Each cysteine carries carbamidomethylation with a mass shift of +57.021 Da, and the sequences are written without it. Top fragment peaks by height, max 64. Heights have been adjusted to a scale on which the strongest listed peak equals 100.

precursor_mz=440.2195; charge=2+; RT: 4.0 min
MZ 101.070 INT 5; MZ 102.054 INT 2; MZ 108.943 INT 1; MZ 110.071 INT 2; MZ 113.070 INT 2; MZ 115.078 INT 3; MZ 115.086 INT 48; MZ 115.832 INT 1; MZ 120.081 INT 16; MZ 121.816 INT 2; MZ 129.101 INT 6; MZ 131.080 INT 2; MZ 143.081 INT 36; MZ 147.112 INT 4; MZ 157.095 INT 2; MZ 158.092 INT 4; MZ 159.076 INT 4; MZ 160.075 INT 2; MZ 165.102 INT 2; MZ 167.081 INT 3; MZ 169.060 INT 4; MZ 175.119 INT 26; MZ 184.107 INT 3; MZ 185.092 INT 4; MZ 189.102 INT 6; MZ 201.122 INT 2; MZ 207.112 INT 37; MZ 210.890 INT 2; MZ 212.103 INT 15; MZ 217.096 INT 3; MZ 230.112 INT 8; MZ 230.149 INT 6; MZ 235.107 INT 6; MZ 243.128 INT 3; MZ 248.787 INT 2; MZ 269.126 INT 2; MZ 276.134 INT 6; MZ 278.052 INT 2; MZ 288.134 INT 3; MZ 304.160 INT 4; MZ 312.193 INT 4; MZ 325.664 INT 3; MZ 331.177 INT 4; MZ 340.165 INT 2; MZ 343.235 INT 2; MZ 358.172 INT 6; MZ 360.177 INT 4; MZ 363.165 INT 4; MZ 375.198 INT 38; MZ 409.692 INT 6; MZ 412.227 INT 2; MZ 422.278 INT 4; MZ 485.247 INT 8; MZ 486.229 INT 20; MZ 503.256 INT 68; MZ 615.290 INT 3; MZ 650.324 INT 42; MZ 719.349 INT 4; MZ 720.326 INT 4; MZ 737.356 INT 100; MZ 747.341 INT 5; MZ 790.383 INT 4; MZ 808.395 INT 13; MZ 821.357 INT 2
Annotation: y1 at 175.119, y2 at 304.160, y3 at 375.198, y4 at 503.256, y5 at 650.324, y5(2+) at 325.664, y6 at 737.356, y7 at 808.395, b2 at 143.081, b3 at 230.112, y1-NH3 at 158.092, y3-NH3 at 358.172, y4-H2O at 485.247, y4-NH3 at 486.229, y4-H2O(2+) at 243.128, y6-H2O at 719.349, y6-NH3 at 720.326, y6-H2O(2+) at 360.177, y7-H2O at 790.383, b3-H2O at 212.103, a2 at 115.086, internal-AS-CO at 131.080, internal-AS at 159.076, internal-SF-CO at 207.112, internal-SF-H2O at 217.096, internal-SF at 235.107, internal-FQ at 276.134, internal-SFQ at 363.165, Q immonium at 101.070, E immonium at 102.054, F immonium at 120.081
Putative peptide: AASFQAER
Conf.: confident, 99%
Other contenders: nothing close
Modifications: none
Precursor error: -0.2 ppm
Share of listed intensity explained: 84%
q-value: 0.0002

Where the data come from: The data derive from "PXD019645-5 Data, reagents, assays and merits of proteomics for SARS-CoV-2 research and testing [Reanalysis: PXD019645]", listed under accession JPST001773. Cell lysate digested and fractionated offline (about 48 fractions); fractions analysed by LC-MS/MS on an Orbitrap Fusion Lumos, processed with MaxQuant. Protein cleavage by trypsin. Mass spectrometer: Orbitrap Fusion Lumos.